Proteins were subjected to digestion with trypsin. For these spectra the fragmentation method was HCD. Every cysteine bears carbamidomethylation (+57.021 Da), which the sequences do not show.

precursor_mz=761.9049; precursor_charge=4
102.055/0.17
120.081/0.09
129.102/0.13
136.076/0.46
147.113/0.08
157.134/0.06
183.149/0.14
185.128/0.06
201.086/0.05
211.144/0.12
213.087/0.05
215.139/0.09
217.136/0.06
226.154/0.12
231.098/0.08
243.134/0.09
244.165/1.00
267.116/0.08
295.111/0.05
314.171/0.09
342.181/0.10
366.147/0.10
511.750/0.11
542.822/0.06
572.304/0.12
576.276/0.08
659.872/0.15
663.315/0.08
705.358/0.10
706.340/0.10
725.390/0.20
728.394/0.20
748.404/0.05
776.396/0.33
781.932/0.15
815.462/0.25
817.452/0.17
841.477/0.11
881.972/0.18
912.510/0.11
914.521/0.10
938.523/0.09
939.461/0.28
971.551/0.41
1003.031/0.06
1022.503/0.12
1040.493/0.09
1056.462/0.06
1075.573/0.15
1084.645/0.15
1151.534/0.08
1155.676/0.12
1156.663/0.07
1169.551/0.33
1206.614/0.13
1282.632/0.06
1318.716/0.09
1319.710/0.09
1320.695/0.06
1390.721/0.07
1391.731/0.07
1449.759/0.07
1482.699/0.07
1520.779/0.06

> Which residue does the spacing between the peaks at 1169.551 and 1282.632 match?
The two peaks differ by 113.081; this matches leucine or isoleucine (L/I), residue mass 113.084.

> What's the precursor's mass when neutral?
Neutral mass: 3043.590 Da; formula: (m/z − 1.00728) × 4.

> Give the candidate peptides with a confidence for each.
LPPFSYAYTELEAIMYALGVGASIKDPK [85%]

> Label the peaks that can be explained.
102.055: immonium E | 120.081: immonium F | 129.102: y1-H2O | 136.076: immonium Y | 147.113: y1 | 157.134: internal AI-CO | 183.149: a2 | 185.128: internal AI | 201.086: internal EA | 211.144: b2 | 213.087: internal DP | 215.139: internal EL-CO | 226.154: y2-H2O | 231.098: internal TE | 243.134: internal EL | 244.165: y2 | 267.116: internal MY-CO | 295.111: internal MY | 314.171: internal LEA | 342.181: internal PPF | 366.147: internal MYA | 542.822: y11^2+ | 659.872: y13^2+ | 663.315: internal PPFSYA | 705.358: b6 | 725.390: y14^2+ | 748.404: a7 | 776.396: b7 | 781.932: y15^2+ | 815.462: y8 | 817.452: y16^2+ | 881.972: y17^2+ | 914.521: y9 | 938.523: y18^2+ | 939.461: b8 | 971.551: y10 | 1003.031: y19^2+ | 1022.503: b9-H2O | 1084.645: y11 | 1151.534: b10-H2O | 1155.676: y12 | 1169.551: b10 | 1282.632: b11 | 1449.759: y14 | 1482.699: b13

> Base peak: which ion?
That peak, m/z 244.165, is y2: the last 2 residues (PK), charge 1+.

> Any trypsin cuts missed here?
It contains 1, located after K25.